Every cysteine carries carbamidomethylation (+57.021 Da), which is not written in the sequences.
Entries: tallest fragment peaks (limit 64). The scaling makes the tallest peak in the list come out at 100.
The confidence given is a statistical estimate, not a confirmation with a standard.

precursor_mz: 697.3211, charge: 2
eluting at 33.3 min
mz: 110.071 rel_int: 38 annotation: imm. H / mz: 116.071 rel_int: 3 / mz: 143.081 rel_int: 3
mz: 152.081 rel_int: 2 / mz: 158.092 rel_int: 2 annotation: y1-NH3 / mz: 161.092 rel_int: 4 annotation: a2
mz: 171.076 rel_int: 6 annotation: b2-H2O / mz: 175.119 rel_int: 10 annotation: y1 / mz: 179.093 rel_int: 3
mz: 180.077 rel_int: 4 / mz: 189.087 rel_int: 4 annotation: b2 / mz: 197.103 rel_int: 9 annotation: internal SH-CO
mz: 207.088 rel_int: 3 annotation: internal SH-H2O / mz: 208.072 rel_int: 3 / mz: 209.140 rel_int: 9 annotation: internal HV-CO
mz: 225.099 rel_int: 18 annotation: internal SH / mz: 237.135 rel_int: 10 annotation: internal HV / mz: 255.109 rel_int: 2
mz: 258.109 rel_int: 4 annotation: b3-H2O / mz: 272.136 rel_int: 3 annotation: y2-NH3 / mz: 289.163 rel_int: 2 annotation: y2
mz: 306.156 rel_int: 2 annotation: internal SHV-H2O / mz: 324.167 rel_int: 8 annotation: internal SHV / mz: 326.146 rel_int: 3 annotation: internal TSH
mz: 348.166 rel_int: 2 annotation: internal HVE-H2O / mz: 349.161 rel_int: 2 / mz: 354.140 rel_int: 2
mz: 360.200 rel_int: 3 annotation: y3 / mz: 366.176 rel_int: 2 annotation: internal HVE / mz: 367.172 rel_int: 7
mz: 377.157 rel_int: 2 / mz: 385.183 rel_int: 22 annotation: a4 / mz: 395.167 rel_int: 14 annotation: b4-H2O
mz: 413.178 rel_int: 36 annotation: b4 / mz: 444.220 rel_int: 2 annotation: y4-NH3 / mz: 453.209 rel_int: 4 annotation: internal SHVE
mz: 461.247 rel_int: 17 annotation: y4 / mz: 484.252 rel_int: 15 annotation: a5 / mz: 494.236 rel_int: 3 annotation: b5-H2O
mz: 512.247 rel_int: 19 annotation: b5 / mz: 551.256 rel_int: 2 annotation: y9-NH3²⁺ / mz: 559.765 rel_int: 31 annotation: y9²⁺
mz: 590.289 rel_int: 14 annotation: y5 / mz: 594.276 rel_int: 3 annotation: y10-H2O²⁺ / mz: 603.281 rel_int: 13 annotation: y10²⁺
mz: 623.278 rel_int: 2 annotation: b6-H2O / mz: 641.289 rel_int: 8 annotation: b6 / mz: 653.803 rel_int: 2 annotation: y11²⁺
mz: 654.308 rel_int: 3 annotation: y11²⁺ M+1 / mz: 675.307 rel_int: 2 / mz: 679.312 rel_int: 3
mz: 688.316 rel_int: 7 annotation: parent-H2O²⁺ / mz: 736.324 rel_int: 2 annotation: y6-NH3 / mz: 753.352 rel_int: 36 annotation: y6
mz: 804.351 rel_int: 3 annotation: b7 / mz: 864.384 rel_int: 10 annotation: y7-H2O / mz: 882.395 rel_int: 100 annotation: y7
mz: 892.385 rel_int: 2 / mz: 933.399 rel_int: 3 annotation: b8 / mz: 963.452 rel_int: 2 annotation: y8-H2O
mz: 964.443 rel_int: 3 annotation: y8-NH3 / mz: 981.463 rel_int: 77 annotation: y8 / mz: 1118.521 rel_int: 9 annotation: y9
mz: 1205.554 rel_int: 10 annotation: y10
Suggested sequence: STSHVEYETANR
P(correct): 99%
Calculated monoisotopic mass: 1392.6270 Da | Precursor mass error: +0.5 ppm | Explained intensity: 94% | Cleavages seen: 11 of 11 | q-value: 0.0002 | Measured neutral mass: 1392.628 Da | Order taken from the database: none

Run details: Proteolytic enzyme: trypsin. Mass spectrometer Orbitrap Exploris 480, fragmentation HCD.